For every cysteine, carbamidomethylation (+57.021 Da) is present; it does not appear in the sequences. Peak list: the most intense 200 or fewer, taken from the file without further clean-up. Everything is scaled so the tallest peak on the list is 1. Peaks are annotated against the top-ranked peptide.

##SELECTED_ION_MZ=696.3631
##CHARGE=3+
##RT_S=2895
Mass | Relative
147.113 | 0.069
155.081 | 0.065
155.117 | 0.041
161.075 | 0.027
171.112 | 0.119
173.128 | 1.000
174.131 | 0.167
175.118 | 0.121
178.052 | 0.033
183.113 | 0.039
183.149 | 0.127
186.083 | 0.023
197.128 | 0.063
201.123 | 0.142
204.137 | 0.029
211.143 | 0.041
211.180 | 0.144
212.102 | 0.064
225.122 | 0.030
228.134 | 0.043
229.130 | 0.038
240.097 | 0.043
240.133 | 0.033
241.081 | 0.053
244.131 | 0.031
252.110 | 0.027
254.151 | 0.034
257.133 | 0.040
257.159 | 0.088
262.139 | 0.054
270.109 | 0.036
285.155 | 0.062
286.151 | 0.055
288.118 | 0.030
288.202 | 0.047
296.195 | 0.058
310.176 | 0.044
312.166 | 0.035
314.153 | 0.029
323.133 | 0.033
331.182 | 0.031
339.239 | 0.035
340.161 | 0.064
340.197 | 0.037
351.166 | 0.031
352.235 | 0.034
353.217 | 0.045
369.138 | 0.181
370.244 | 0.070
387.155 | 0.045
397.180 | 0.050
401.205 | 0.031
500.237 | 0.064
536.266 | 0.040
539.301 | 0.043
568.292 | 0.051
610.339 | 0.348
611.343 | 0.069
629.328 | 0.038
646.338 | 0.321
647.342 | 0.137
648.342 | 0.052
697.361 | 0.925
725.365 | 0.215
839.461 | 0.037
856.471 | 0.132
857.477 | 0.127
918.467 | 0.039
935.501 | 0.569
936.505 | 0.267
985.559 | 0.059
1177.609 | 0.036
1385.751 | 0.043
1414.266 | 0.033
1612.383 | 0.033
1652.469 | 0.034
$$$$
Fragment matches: 935.501 y8, 610.339 y5, 936.505 y8 isotope, 725.365 y6, 175.118 y1, 171.112 b2, 257.159 a4, 611.343 y5 isotope, 340.161 PGGQ internal, 212.102 GPG internal, 285.155 b4, 568.292 b7-18, 288.202 y2, 539.301 y4, 228.134 b3, 1177.609 y11
Proposed peptide: GLGGIGMGLGPGGQPIDANHLR (prob. 0.90)
PTMs: none
Molecular formula: C89H147N29O27S
Calculated monoisotopic mass: 2086.0742 Da
Backbone bonds with an ion: 10 of 21
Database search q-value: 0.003

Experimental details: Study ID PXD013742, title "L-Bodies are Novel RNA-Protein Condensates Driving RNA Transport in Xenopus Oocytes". In terms of species, the sample is from Xenopus laevis. Formaldehyde cross-linked oocyte lysate, Sephacryl S400 size-exclusion, immunoprecipitation of void fractions, tryptic digestion, C18 Sep-Pak desalting; 90 min reversed-phase C18 gradient on Agilent 1200 HPLC with Q Exactive Plus. Sample details: material: oocyte lysate, cross-linked, size-exclusion void-volume fractions; time: stage II oocyte. Enzyme used for proteolysis: trypsin.